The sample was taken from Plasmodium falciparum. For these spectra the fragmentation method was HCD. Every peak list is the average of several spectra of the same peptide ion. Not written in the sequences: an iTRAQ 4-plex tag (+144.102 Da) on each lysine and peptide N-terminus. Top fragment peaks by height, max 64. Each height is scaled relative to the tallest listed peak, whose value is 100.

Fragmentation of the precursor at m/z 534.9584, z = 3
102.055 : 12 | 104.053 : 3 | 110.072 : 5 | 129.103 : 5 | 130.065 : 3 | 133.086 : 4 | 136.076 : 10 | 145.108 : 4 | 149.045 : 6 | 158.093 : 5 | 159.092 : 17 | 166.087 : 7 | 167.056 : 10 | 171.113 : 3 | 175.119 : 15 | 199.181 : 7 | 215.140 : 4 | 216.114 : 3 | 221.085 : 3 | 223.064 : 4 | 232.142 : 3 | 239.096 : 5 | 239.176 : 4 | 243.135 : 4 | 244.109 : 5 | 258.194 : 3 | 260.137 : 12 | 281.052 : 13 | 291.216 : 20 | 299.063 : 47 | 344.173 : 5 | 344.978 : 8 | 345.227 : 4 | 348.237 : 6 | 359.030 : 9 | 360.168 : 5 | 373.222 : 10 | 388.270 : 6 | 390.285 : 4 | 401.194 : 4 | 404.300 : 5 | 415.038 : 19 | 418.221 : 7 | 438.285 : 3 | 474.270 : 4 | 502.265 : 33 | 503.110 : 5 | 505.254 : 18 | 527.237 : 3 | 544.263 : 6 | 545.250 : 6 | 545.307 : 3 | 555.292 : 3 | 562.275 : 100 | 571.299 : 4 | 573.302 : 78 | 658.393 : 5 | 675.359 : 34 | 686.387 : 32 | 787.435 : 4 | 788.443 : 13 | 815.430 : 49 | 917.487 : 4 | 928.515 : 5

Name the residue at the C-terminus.
Arginine, symbol R.

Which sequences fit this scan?
DIEALELIGSGWR, confident

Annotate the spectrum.
102.055 imm(E), 145.108 tag ion, 158.093 y1-NH3, 159.092 imm(W), 171.113 internal IG, 175.119 y1, 215.140 internal IE-CO, 216.114 internal GW-CO, 232.142 a1, 243.135 internal IE, 244.109 internal GW, 260.137 b1, 344.173 y2-NH3, 345.227 a2, 373.222 b2, 401.194 y3-NH3, 418.221 y3, 474.270 a3, 502.265 b3, 505.254 y4, 544.263 y5-H2O, 545.250 y5-NH3, 545.307 a4, 555.292 b4-H2O, 562.275 y5, 573.302 b4, 658.393 a5, 675.359 y6, 686.387 b5, 787.435 a6, 788.443 y7, 815.430 b6, 917.487 y8, 928.515 b7

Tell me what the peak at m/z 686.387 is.
What appears at m/z 686.387 is b5, namely the first 5 residues (DIEAL), charge 1+.

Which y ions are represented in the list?
y1, y3, y4, y5, y6, y7 and y8.